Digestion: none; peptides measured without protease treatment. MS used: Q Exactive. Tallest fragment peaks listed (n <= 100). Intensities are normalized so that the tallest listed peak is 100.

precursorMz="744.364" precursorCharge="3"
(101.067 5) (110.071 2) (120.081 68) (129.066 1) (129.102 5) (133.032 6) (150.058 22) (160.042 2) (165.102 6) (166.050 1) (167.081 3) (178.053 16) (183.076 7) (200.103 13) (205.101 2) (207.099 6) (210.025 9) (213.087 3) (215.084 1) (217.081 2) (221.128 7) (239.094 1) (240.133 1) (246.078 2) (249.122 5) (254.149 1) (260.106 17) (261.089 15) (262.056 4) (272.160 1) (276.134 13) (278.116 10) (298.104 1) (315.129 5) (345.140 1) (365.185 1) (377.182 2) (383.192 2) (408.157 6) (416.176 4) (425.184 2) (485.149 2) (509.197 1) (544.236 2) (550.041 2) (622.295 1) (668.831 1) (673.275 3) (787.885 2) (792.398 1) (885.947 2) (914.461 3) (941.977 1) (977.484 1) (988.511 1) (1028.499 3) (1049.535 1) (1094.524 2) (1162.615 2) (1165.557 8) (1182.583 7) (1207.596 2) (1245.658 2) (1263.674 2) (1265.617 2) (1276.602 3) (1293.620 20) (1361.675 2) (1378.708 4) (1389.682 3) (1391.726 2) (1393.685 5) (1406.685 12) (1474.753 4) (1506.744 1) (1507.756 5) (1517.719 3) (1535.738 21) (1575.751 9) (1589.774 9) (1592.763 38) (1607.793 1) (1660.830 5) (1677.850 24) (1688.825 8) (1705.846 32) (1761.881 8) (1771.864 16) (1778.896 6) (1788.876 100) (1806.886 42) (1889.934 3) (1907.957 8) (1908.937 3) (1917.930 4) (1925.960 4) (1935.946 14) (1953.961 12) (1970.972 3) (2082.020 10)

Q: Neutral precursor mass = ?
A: The expression (m/z − 1.00728) × 3 evaluates to 2230.070 Da.

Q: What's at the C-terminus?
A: Methionine, i.e. M.

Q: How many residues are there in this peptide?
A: It has 19 residues.

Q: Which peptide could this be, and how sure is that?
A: AQDTQEKLNHQLEGLTFQM [firm, 99%]

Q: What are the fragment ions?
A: [(110.071, "immonium H"), (120.081, "immonium F"), (150.058, "y1"), (183.076, "b2-NH3"), (200.103, "b2"), (217.081, "internal-DT"), (221.128, "internal-TF-CO"), (249.122, "internal-TF"), (254.149, "internal-GLT-H2O"), (260.106, "y2-H2O"), (261.089, "y2-NH3"), (272.160, "internal-GLT"), (276.134, "internal-FQ"), (278.116, "y2"), (298.104, "b3-NH3"), (315.129, "b3"), (345.140, "internal-QDT"), (377.182, "internal-TFQ"), (408.157, "y3-NH3"), (416.176, "b4"), (425.184, "y3"), (544.236, "b5"), (622.295, "y5-NH3"), (673.275, "b6"), (787.885, "b14-H2O++"), (914.461, "b8"), (977.484, "b17++"), (1028.499, "b9"), (1165.557, "b10"), (1265.617, "a11"), (1293.620, "b11"), (1389.682, "b12-NH3"), (1507.756, "a13"), (1517.719, "b13-H2O"), (1535.738, "b13"), (1592.763, "b14"), (1677.850, "a15"), (1688.825, "b15-NH3"), (1705.846, "b15"), (1778.896, "a16"), (1788.876, "b16-H2O"), (1806.886, "b16"), (1925.960, "a17"), (1935.946, "b17-H2O"), (1953.961, "b17"), (2082.020, "b18")]

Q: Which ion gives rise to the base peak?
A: The peak at m/z 1788.876 comes from b16-H2O, that is, the first 16 residues (AQDTQEKLNHQLEGLT), charge 1+ after loss of water.

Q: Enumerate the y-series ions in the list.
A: y1, y2 and y3.